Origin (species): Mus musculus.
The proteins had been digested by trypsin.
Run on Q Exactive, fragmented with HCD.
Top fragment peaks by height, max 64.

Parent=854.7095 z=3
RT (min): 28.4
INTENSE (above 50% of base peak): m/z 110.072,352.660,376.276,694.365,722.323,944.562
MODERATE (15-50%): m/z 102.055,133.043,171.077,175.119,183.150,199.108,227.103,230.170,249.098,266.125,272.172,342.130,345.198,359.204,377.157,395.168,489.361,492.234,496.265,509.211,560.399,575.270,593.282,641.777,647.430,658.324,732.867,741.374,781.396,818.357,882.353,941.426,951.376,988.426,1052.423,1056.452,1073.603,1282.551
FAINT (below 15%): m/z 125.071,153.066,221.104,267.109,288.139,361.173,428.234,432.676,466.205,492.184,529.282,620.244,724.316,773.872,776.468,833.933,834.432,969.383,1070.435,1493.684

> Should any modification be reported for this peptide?
Yes. Modification(s): a TMT 6/10/11-plex tag on the N-terminus, oxidation on M2, carbamidomethylation on C5 and carbamidomethylation on C13.

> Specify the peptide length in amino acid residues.
Residues: 20.

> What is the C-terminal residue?
R, that is, arginine.

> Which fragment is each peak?
m/z 102.055: imm. E
m/z 110.072: imm. H
m/z 133.043: imm. C(cam)
m/z 175.119: y1
m/z 230.170: cleaved tag
m/z 272.172: y2
m/z 342.130: internal PED
m/z 345.198: b1
m/z 359.204: y3
m/z 428.234: b2-CH4SO
m/z 492.234: b2
m/z 496.265: y4
m/z 529.282: b3-CH4SO
m/z 575.270: b3-H2O
m/z 593.282: b3
m/z 641.777: y11²⁺
m/z 658.324: b4-CH4SO
m/z 694.365: y6
m/z 722.323: b4
m/z 781.396: y7
m/z 818.357: b5-CH4SO
m/z 882.353: b5
m/z 941.426: y8
m/z 951.376: b6-H2O
m/z 969.383: b6
m/z 1052.423: b7-H2O
m/z 1056.452: y9
m/z 1070.435: b7
m/z 1282.551: y11

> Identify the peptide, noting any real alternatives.
(tmt)-DM(ox)TEC(cam)STPLPEDC(cam)SPTHSPR
Estimated confidence: 0.99